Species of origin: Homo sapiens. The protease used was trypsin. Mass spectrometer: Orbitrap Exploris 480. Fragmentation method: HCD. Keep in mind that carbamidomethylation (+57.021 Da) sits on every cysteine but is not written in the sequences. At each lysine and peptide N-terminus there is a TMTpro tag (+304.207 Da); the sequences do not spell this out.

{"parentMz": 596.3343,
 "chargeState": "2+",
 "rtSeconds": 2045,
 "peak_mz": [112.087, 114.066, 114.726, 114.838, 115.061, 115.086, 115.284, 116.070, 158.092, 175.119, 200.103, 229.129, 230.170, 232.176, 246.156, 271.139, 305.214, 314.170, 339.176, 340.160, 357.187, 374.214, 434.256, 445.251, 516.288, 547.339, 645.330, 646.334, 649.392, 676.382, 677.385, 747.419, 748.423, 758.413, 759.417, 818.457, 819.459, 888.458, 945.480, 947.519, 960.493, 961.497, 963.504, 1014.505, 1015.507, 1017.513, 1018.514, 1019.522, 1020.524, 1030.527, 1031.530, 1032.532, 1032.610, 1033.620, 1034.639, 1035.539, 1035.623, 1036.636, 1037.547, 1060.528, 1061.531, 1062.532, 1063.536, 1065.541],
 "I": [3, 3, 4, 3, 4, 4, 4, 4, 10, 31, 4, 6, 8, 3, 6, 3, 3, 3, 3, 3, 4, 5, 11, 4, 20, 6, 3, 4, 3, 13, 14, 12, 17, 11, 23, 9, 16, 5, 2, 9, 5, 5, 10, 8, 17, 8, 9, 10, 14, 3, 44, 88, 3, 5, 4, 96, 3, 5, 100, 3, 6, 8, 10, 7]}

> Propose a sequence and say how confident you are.
* ELQ[+0.9840]AAQAR (0.99)

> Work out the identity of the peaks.
y1: 175.119
y5: 516.288
b3: 676.382
b4: 747.419
b1: 434.256
y7: 758.413
y1-NH3: 158.092
b5: 818.457
b2: 547.339
y2: 246.156
y2-NH3: 229.129
y3: 374.214
y3-NH3: 357.187
y4: 445.251
y6: 645.330
imm(R-NH3): 112.087
tag ion: 305.214

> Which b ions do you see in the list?
b1, b2, b3, b4 and b5.